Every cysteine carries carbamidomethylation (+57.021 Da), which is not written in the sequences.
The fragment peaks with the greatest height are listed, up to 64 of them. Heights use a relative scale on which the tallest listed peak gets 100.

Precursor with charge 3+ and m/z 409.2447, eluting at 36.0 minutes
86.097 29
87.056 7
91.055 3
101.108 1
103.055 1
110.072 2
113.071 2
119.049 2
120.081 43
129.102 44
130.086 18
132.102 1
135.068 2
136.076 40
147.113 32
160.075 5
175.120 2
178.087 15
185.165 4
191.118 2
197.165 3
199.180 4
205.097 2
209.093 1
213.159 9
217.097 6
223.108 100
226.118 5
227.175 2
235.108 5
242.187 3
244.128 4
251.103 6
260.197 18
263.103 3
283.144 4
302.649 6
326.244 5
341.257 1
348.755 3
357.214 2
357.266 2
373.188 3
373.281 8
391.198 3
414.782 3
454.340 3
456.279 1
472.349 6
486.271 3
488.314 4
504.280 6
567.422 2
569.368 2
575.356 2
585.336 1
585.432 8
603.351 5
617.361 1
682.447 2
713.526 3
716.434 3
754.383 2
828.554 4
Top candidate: SYFDKLVILK
Conf.: 0.99
Precursor mass error: +0.4 ppm | Intensity explained: 82% | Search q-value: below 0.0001
Peak identities: 223.108 (a2), 129.102 (y1-H2O), 120.081 (immonium F), 136.076 (immonium Y), 147.113 (y1), 86.097 (immonium L/I), 130.086 (y1-NH3), 260.197 (y2), 213.159 (LV internal), 585.432 (y5), 373.281 (y3), 504.280 (FDKL internal), 251.103 (b2), 472.349 (y4), 235.108 (FD-CO internal), 326.244 (LVI internal), 199.180 (IL-CO internal), 488.314 (y8 2+), 244.128 (DK internal), 185.165 (LV-CO internal), 828.554 (y7), 713.526 (y6), 454.340 (y4-H2O), 242.187 (y2-H2O), 414.782 (y7 2+), 391.198 (FDK internal), 263.103 (FD internal), 348.755 (y6-NH3 2+), 357.214 (DKL internal), 227.175 (IL internal), 754.383 (b6), 357.266 (y6 2+), 341.257 (KLV internal), 456.279 (DKLV internal), 101.108 (immonium K)

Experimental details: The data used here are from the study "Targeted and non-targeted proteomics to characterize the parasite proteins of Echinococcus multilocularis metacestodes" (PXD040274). organism=Echinococcus multilocularis. The sample: material: metacestode vesicle tissue; method: nanoLC C18, Q Exactive, data-dependent label-free. enzyme=trypsin. The peptide ions were fragmented by HCD.